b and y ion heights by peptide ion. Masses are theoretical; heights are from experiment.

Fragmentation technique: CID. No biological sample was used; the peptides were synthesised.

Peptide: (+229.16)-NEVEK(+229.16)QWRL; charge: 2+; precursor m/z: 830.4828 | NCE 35
1372.763 (I=126) = b7;
1316.752 (I=179) = y8;
1187.710 (I=526) = y7;
1186.683 (I=200) = b6;
1088.641 (I=263) = y6;
1058.625 (I=137) = b5;
959.599 (I=925) = y5;
764.935 (I=999) = b8++;
701.367 (I=799) = b4;
686.885 (I=337) = b7++;
658.880 (I=95) = y8++;
602.341 (I=158) = y4;
593.845 (I=431) = b6++;
572.324 (I=252) = b3;
544.824 (I=63) = y6++;
529.816 (I=63) = b5++;
480.303 (I=158) = y5++;
474.282 (I=158) = y3;
473.256 (I=515) = b2;
344.213 (I=200) = b1;
288.203 (I=32) = y2

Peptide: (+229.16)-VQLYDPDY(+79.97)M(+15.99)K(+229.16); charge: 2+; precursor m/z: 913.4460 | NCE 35
1369.595 (I=20) = y8;
1256.511 (I=20) = y7;
1093.447 (I=40) = y6;
1060.551 (I=80) = b7;
978.421 (I=300) = y5;
881.368 (I=999) = y4;
848.472 (I=519) = b5;
766.341 (I=60) = y3;
733.445 (I=80) = b4;
570.381 (I=40) = b3;
457.297 (I=40) = b2;
376.276 (I=20) = y1;
329.239 (I=20) = b1

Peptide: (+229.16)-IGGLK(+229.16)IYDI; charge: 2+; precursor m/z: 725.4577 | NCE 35
1107.661 (I=90) = y8;
1050.640 (I=10) = y7;
880.534 (I=20) = y5;
659.910 (I=999) = b8++;
602.397 (I=140) = b7++;
570.381 (I=20) = b4;
520.865 (I=110) = b6++;
464.323 (I=60) = b5++;
457.297 (I=10) = b3;
400.276 (I=10) = b2;
343.254 (I=30) = b1

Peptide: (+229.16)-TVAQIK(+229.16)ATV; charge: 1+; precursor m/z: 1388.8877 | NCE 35
1271.809 (I=460) = b8;
1170.761 (I=759) = b7;
1099.724 (I=999) = b6;
1058.677 (I=100) = y8;
959.609 (I=160) = y7;
888.572 (I=80) = y6;
760.513 (I=100) = y5;
742.466 (I=230) = b5;
647.429 (I=170) = y4;
629.382 (I=250) = b4;
501.323 (I=60) = b3;
430.286 (I=30) = b2